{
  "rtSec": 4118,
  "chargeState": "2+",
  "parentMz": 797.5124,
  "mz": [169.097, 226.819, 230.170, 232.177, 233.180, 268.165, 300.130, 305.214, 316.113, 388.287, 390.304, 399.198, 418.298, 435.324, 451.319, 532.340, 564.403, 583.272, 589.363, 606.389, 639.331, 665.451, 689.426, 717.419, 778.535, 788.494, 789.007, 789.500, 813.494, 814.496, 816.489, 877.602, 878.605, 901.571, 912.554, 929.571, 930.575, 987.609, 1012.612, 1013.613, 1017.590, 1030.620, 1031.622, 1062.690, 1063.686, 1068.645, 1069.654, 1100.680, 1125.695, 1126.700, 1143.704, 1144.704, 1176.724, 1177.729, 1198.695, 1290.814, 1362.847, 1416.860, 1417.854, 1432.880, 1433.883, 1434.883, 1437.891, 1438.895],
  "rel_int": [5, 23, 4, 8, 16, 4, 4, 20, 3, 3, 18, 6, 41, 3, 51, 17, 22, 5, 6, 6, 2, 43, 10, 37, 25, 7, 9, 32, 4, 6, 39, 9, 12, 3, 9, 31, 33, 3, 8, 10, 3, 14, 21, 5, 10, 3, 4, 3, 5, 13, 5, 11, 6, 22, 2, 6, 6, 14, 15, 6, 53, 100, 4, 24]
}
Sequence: [TMTpro]-INGQVITIK[TMTpro]
How sure: very high, 99%
Modifications: a TMTpro tag on the N-terminus and a TMTpro tag on K9; Chemical formula: C60[13C]14H130N14[15N]4O19; Theoretical neutral mass: 1593.0111 Da; Order not fixed by the main ion series: none
Annotated peaks: 451.319 = y1; 665.451 = y3; 418.298 = b1; 816.489 = b5; 717.419 = b4; 930.575 = b6 13C; 929.571 = b6; 778.535 = y4; 564.403 = y2; 305.214 = tag ion; 390.304 = a1; 532.340 = b2; 1030.620 = b7; 689.426 = a4; 912.554 = b6-NH3; 877.602 = y5; 1012.612 = b7-H2O; 788.494 = a5; 589.363 = b3; 399.198 = NGQV internal; 1176.724 = y8; 1125.695 = b8-H2O; 1062.690 = y7; 1143.704 = b8; 300.130 = NGQ internal

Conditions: Protein digestion was performed with trypsin. For these measurements the instrument was Orbitrap Fusion Lumos.